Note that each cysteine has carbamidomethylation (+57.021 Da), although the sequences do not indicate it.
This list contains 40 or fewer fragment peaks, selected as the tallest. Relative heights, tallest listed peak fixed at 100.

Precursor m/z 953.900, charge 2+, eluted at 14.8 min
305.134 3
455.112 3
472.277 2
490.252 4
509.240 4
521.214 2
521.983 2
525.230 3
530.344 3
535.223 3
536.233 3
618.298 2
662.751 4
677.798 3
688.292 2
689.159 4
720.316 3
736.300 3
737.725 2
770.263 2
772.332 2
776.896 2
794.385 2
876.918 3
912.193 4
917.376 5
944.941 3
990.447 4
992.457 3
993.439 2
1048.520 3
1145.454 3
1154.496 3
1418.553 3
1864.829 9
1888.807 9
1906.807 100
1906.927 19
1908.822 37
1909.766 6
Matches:
  SSFGSSGSGYGGGGGSGAGSGNR [60%]
Measured neutral mass: 1905.785 Da
Peak annotations:
- 535.223: b6-H2O
- 618.298: y7
- 677.798: y17++
- 736.300: b9-H2O
- 917.376: b10
- 990.447: y13
- 1145.454: b14
- 1906.807: parent

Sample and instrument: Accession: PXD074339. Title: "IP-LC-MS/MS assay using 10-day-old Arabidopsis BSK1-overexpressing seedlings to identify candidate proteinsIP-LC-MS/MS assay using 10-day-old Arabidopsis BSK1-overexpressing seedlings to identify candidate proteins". organism=Arabidopsis thaliana. Sample conditions: material: seedlings; time: 10 days; extract: anti-GFP immunoprecipitation. The protease here was trypsin. The spectra come from timsTOF Pro, and fragmentation was by CID.